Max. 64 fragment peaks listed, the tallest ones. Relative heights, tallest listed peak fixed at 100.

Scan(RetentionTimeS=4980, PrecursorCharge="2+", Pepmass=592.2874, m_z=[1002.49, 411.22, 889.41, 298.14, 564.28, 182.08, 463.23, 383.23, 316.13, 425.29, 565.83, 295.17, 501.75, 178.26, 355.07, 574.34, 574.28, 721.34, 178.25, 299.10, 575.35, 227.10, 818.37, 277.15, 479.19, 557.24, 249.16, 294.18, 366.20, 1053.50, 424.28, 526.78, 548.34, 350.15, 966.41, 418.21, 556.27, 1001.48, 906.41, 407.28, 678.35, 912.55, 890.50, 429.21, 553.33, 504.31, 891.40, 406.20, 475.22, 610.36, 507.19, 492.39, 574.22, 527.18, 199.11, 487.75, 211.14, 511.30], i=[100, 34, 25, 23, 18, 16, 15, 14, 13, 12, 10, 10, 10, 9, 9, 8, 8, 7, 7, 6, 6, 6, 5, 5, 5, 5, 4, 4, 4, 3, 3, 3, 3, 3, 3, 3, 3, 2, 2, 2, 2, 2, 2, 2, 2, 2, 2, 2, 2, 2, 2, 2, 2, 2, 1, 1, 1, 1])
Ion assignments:
ion	m/z
y1	182.08
y2	295.17
y3	366.20
y6	721.34
b2	277.15
b3	463.23
b6	818.37
b7	889.41
b8	1002.49
a2	249.16
EP-CO internal	199.11
EP internal	227.10
PEA internal	298.14
WE internal	316.13
YW internal	350.15
PEAL internal	411.22
YWE internal	479.19
Call: LYWEPEALY (99%)
Mods: none; Formula: C59H78N10O16; Theoretical neutral mass: 1182.5597 Da; Bond coverage: 5 of 8; Protein: Ankyrin repeat- and BTB/POZ domain-containing protein 3 (ABTB3, A6QL63); Neutral mass: 1182.560 Da; Order not shown by the fragments: L1-Y2, E4-E6

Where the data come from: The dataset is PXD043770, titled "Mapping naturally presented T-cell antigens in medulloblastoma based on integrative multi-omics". Biological source: Homo sapiens. Sample details: material: brain tumor tissue; clinical group: medulloblastoma; extract: HLA class I immunoprecipitation (W6/32). Sample preparation did not include digestion with a protease. The fragmentation method was CID, and the measurements were made on Orbitrap Fusion Lumos.